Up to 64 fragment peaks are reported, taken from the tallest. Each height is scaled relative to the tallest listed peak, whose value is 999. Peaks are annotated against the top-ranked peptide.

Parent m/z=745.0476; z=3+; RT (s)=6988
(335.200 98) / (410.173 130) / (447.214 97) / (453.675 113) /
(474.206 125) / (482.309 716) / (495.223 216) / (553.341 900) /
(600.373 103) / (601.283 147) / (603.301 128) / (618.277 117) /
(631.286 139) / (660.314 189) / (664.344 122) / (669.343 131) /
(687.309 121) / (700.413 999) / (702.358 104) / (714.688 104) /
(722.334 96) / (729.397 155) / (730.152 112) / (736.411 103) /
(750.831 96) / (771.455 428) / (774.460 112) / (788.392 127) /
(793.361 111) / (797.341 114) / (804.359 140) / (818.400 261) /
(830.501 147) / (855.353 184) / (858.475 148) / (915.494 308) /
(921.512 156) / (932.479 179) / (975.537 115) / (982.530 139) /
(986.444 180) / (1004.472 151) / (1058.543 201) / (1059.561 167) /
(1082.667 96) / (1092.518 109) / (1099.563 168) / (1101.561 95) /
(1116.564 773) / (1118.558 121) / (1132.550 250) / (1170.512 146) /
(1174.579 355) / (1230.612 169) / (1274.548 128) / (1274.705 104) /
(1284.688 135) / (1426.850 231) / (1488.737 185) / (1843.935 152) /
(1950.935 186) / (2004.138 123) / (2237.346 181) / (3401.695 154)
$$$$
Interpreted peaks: 700.413 y(6)+; 553.341 y(5)+; 1116.564 y(12)+; 482.309 y(4)+; 771.455 y(7)+; 1174.579 b(13)+; 915.494 y(9)+; 495.223 b(6)-H2O+; 986.444 b(11)-H2O+; 1099.563 b(12)-H2O+; 1059.561 y(11)+; 1004.472 b(11)+; 858.475 y(8)+; 804.359 b(9)+
Assignment: DAPASAFGSSLLGSGGSAFAPPLR, probability 90%
Modifications: none
Molecular formula: C99H153N27O32
Precursor mass error: +1.6 ppm
Matched intensity: 45%
Protein match: RelA-associated inhibitor (PPP1R13L, Q8WUF5)
Position in protein: 212-235
Protein's organism: Homo sapiens
Observed mass: 2232.121 Da
Order not shown by the fragments: D1-S9, S10-L11, S14-G15, P21-R24

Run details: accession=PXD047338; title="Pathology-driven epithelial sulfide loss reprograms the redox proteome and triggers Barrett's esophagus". The specimen is from Homo sapiens. Sample details: material: esophageal biopsy. Digestion protease: trypsin. The experiment used timsTOF Pro 2 as its mass spectrometer.